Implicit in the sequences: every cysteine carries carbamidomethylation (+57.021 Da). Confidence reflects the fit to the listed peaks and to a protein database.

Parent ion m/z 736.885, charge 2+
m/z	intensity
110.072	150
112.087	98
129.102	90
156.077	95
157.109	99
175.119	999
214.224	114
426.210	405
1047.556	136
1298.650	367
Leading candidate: RPGDQAGAFAIVDR (tentative)
Assigned peaks: immonium R-NH3 (112.087), y1-H2O (157.109), y1 (175.119), b4 (426.210), y10 (1047.556), b13 (1298.650)

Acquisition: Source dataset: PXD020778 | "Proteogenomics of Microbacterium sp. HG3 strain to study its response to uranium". This sample is of Microbacterium sp. origin. Sample details: strain: HG3. The proteins underwent trypsin digestion. Measurements were performed with Q Exactive HF as the instrument.